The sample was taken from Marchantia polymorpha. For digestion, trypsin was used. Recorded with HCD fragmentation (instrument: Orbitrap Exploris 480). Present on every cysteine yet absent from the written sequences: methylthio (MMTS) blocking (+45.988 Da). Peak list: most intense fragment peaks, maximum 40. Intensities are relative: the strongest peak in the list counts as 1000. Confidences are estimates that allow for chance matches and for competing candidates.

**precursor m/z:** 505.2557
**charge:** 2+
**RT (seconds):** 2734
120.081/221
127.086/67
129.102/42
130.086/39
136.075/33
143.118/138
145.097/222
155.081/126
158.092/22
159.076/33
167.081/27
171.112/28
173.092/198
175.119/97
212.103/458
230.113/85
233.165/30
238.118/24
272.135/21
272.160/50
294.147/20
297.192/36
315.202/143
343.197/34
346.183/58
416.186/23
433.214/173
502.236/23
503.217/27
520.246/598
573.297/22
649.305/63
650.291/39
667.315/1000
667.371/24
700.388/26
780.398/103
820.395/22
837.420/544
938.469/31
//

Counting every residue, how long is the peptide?
It contains 10 residues.

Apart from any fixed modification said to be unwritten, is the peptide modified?
No, none to report.

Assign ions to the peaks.
175.12 is y1 +R | 346.18 is y3 +GN | 433.21 is y4 +S | 520.25 is y5 +S | 667.32 is y6 +F | 780.40 is y7 +L | 837.42 is y8 +G | 938.47 is y9 +T | 173.09 is b2 +AT | 230.11 is b3 +G | 343.20 is b4 +L | 158.09 is y1-NH3 | 272.14 is y2-NH3 | 416.19 is y4-NH3 | 502.24 is y5-H2O | 503.22 is y5-NH3 | 649.31 is y6-H2O | 650.29 is y6-NH3 | 820.40 is y8-NH3 | 155.08 is b2-H2O | 212.10 is b3-H2O | 145.10 is a2 | 315.20 is a4 | 143.12 is int GL-CO | 159.08 is int TG | 171.11 is int GL | 272.16 is int TGL | 120.08 is F immonium

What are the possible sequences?
ATGLFSSGNR (confidence 99%)

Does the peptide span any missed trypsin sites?
No, none.